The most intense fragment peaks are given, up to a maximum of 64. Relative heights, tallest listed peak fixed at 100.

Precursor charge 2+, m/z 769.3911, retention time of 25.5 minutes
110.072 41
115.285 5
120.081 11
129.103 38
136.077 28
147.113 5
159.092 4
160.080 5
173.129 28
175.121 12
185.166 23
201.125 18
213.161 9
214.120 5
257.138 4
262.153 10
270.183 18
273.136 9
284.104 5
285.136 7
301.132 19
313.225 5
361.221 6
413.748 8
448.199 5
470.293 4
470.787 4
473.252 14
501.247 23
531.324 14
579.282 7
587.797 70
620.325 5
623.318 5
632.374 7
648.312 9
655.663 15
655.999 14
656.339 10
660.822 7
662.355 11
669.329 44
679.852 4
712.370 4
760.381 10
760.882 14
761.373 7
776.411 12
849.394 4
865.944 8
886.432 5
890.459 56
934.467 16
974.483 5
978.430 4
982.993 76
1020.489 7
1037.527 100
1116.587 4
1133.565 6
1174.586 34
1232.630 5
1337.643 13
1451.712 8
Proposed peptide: SIYHFNNMGLVSR
Certainty: 0.99
Chemical formula: C68H104N20O19S
Theoretical neutral mass: 1536.7507 Da
Error: +11.0 ppm
Intensity explained: 69%
Backbone bonds with an ion: 9 of 12
From protein: SGNH/GDSL hydrolase family protein (C3Y92_10605, A0A4P6HKH5)
Observed mass: 1536.768 Da
Residues whose order the peaks leave open: S1-I2, N7-M8, G9-L10
What each peak is: 175.121 y1, 262.153 y2, 361.221 y3, 531.324 y5, 776.411 y7, 890.459 y8, 1037.527 y9, 1174.586 y10, 587.797 y10++, 1337.643 y11, 669.329 y11++, 201.125 b2, 501.247 b4, 648.312 b5, 1020.489 y9-NH3, 579.282 y10-NH3++, 660.822 y11-NH3++, 173.129 a2, 473.252 a4, 620.325 a5, 760.381 precursor-H2O++, 760.882 precursor-NH3++, 185.166 int. LV-CO, 213.161 int. LV, 270.183 int. GLV, 273.136 int. YH-CO, 285.136 int. HF, 301.132 int. YH, 448.199 int. YHF, 110.072 immonium H, 120.081 immonium F, 136.077 immonium Y

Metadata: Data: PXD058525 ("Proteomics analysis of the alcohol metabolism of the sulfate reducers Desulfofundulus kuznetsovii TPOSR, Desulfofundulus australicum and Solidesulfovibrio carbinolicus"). Sample conditions: material: cells; genotype: wild type; treatment: electron donor: ethanol; dose: 20 mM; medium: sulfate basal medium with cobalt and vitamin B12; time: mid-exponential phase. The peptides come from proteins digested with trypsin. Data were collected with HCD fragmentation on Orbitrap Exploris 480.